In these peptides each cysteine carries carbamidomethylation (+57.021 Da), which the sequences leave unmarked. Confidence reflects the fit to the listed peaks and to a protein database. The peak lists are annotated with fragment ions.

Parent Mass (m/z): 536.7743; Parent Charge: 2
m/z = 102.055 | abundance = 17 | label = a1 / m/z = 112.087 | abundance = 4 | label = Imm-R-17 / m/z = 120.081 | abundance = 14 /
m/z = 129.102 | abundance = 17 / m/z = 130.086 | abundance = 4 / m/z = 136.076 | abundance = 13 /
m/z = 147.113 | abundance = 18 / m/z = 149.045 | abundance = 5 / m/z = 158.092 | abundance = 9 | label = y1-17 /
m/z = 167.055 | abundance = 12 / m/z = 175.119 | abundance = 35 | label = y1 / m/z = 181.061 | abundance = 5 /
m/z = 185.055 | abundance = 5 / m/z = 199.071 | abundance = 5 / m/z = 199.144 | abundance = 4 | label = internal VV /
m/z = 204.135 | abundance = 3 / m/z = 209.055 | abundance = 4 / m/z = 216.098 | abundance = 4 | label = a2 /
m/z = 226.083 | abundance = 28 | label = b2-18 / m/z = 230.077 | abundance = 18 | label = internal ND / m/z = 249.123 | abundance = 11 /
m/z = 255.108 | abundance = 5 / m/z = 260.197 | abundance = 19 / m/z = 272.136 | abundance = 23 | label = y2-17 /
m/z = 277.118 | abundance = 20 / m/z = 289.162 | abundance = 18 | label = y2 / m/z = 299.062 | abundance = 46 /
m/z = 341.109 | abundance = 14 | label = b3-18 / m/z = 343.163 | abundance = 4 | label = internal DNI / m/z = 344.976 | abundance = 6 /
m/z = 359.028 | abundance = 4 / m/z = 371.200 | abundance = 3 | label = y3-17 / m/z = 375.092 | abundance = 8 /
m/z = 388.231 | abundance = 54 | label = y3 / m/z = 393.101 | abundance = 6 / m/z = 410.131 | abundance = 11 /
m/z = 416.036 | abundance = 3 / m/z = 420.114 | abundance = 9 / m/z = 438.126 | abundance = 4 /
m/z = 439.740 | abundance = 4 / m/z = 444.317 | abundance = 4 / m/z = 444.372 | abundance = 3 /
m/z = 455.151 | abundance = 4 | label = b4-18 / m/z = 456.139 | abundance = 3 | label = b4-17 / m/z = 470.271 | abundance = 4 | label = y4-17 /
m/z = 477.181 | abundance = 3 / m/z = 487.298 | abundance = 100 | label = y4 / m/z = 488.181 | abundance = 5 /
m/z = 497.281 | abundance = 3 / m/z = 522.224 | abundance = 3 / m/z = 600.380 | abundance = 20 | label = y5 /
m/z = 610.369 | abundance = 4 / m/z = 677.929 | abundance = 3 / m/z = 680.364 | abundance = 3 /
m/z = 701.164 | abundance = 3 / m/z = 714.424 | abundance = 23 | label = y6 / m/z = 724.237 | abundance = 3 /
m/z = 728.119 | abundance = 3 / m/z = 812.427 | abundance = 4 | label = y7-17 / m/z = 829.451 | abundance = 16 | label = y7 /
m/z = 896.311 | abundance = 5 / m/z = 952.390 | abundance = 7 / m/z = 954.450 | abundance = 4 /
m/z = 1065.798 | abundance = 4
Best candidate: ENDNIVVNR
How sure: 99%
Competing matches: none
Modifications: none
Molecular formula: C43H73N15O17
Monoisotopic mass: 1071.5309 Da
Backbone bonds with an ion: 7 of 8
Protein: Cytidylate kinase (rpsA, A0A0B7GP67)
Measured neutral mass: 1071.534 Da
Residues whose order the peaks leave open: E1-N2

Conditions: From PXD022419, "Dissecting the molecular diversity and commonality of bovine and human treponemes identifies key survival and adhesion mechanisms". Conditions of this sample: material: cell pellet. The protein sample was treated with trypsin for digestion. What were the spectra measured on? Q Exactive.